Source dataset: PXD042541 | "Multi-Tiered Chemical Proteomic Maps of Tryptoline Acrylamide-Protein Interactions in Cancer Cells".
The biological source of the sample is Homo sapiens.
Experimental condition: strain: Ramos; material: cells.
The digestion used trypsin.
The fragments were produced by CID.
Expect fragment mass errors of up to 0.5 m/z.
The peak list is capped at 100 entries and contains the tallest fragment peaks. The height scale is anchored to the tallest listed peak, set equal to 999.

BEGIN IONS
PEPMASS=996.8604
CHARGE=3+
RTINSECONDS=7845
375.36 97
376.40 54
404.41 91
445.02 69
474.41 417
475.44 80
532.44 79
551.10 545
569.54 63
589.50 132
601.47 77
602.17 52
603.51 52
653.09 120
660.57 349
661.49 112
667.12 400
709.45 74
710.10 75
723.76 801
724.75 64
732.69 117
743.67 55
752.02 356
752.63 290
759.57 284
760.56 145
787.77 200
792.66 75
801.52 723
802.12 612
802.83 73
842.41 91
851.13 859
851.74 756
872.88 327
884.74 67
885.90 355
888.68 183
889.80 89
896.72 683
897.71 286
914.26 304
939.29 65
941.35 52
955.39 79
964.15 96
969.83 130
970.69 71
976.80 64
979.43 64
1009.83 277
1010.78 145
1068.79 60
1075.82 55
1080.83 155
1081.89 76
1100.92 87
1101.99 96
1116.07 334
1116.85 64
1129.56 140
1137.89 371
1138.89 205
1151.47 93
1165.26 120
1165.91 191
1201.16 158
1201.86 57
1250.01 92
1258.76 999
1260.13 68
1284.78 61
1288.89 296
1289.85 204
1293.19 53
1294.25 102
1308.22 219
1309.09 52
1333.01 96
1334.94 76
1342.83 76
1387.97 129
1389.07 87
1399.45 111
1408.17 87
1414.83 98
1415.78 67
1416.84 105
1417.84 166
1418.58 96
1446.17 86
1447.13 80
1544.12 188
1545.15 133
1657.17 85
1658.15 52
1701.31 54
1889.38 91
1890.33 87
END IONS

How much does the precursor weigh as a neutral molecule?
With 1.00728 as the proton mass, (m/z − 1.00728) × 3 = 2987.559 Da.

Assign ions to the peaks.
y3 at 375.36 | y4 at 474.41 | y5 at 589.50 | y6 at 660.57 | y7 at 759.57 | y8 at 896.72 | y9 at 1009.83 | y10 at 1080.83 | y11 at 1137.89 | y11++ at 569.54 | y12 at 1288.89 | y13 at 1387.97 | y15 at 1544.12 | y16 at 1657.17 | y18 at 1889.38 | y21++ at 1129.56 | y24++ at 1293.19 | b1 at 404.41 | b2 at 532.44 | b3 at 603.51 | b4 at 732.69 | b5 at 888.68 | b5++ at 445.02 | b7 at 1100.92 | b7++ at 551.10 | b8 at 1201.86 | b8++ at 601.47 | b9 at 1333.01 | b9++ at 667.12 | b10 at 1446.17 | b10++ at 723.76 | b11++ at 752.02 | b12++ at 801.52 | b13 at 1701.31 | b13++ at 851.13 | b15++ at 955.39 | b19++ at 1165.26 | b24++ at 1408.17 | b12-H2O++ at 792.66 | b13-H2O++ at 842.41 | y4 13C at 475.44 | y6 13C at 661.49 | y7 13C at 760.56 | b5 13C at 889.80 | y8 13C at 897.71 | y9 13C at 1010.78 | y10 13C at 1081.89 | y11 13C at 1138.89 | y12 13C at 1289.85 | y13 13C at 1389.07 | b10 13C at 1447.13 | y15 13C at 1545.15 | y16 13C at 1658.15 | y18 13C at 1890.33

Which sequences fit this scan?
(+304.21)-VQAERPDTMLGVVC(+47.98)GALHVADVSLR, 90%

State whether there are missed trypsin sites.
Zero missed sites.